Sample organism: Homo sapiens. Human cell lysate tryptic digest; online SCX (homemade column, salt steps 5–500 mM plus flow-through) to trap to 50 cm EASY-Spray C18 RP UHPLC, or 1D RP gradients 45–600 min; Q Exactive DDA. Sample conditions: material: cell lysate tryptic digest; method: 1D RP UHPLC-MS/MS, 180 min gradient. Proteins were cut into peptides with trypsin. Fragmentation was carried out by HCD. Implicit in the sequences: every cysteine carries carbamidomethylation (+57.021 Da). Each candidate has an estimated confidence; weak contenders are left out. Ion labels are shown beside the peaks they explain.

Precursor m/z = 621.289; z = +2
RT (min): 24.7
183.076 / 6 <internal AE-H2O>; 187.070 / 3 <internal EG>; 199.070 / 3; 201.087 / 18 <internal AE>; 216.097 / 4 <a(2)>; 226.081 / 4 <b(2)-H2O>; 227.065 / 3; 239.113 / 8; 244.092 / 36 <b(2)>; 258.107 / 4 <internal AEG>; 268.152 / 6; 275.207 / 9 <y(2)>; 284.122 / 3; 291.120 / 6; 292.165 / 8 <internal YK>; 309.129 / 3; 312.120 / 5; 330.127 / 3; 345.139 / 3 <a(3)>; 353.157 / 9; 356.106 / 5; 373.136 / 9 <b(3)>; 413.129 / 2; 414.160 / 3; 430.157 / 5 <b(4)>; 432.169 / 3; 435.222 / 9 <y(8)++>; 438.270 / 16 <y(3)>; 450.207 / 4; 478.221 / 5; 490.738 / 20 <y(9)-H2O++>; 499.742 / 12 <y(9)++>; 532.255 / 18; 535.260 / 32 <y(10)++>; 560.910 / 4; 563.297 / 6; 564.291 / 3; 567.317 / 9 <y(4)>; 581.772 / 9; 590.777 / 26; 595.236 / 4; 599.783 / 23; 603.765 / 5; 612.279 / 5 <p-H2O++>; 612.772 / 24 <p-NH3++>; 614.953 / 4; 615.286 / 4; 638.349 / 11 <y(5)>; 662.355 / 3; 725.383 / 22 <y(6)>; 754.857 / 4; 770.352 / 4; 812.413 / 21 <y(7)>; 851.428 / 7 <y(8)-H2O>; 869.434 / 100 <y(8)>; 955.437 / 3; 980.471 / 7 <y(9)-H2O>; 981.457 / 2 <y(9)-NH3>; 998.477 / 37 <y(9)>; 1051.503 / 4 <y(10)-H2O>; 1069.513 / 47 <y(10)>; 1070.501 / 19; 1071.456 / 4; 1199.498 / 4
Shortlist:
* [+43.0058]-EAEGSSAEYKK	99%
PTMs: carbamylation on the N-terminus
Molecular formula: C51H80N14O22
Monoisotopic mass: 1240.5572 Da
Matched intensity: 69%
Cleavages seen: 9 of 10
Protein: Nuclear autoantigenic sperm protein (NASP, P49321)
Location: 627-637
Order not shown by the fragments: none